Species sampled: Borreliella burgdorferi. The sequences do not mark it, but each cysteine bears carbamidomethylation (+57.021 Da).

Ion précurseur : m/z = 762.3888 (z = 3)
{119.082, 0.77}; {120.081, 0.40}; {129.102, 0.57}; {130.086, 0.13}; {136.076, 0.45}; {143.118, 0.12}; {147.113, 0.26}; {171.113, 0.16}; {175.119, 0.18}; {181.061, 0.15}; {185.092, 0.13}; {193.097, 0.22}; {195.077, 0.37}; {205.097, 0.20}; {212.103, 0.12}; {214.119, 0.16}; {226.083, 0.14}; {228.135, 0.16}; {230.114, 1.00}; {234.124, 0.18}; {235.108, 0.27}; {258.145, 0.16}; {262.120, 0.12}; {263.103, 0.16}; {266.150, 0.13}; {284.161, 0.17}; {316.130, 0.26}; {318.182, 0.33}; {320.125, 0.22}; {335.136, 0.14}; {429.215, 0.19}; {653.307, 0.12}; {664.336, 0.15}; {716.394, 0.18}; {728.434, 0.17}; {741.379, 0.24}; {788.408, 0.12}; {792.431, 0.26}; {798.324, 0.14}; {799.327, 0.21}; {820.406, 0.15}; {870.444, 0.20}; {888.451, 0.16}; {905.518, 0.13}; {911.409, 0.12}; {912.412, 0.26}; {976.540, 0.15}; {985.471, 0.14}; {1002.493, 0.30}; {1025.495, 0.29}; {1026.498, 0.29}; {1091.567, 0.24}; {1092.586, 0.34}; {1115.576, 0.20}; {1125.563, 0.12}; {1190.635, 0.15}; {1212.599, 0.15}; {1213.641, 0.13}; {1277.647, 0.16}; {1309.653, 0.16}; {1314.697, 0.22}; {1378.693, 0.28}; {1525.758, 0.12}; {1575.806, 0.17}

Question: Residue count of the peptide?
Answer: Number of residues: 19.

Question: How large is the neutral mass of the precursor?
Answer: In daltons, 2284.145, from (m/z − 1.00728) × 3.

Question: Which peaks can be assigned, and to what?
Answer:
m/z 147.11: y1+
m/z 664.34: y5+
m/z 792.43: y6+
m/z 905.52: y7+
m/z 1277.65: y10+
m/z 1378.69: y11+
m/z 1525.76: y12+
m/z 820.41: y13++
m/z 230.11: b2+
m/z 129.10: y1-H2O+
m/z 130.09: y1-NH3+
m/z 258.15: y2-H2O+
m/z 728.43: y6-CH4SO+
m/z 1213.64: y10-CH4SO+
m/z 1314.70: y11-CH4SO+
m/z 1575.81: y13-CH4SO+
m/z 788.41: y13-CH4SO++
m/z 212.10: b2-H2O+
m/z 318.18: internal FGL
m/z 120.08: F immonium

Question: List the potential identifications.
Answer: TQFGLVNFTDEQIKQM[Oxidation]IEK
Estimated probability: 99%

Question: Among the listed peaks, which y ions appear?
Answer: y1, y5, y6, y7, y10, y11, y12 and y13.